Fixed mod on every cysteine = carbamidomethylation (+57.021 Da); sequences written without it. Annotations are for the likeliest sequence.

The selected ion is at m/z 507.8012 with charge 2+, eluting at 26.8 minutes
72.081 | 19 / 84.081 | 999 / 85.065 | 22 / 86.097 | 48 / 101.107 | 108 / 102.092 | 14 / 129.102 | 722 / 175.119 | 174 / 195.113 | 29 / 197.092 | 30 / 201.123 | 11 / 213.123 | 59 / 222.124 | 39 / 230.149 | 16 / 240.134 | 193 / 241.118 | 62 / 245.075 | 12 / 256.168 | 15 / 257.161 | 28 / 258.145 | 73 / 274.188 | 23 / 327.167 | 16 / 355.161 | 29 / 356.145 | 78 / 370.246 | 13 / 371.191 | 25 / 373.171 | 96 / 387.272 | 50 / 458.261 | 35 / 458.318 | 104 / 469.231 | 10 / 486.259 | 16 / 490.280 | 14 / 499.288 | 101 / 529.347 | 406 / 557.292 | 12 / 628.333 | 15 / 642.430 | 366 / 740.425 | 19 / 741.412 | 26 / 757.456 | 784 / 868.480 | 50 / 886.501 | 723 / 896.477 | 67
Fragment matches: immonium V at 72.081, immonium K-17 at 84.081, immonium L/I at 86.097, a1 at 101.107, y1 at 175.119, a2 at 230.149, b2-18 at 240.134, b2-17 at 241.118, internal ED at 245.075, internal AAL at 256.168, b2 at 258.145, b3-18 at 355.161, b3-17 at 356.145, y3-17 at 370.246, internal DAAL at 371.191, b3 at 373.171, y3 at 387.272, p-17^2+ at 499.288, b6 at 628.333, y6 at 642.430, y7-17 at 740.425, y7 at 757.456, y8 at 886.501
Best hit: KEDAALVIR 0.65; else KEDAALIVR 0.35
Neutral mass: 1013.588 Da

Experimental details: Species of origin: Sordaria macrospora. Sample details: strain: R19027 (wild type); genotype: wild type; genome: PRJNA391581; material: mycelium; time: 7 days; medium: BMM liquid medium; method: trypsin digestion, pH 8. Protein digestion was performed with trypsin.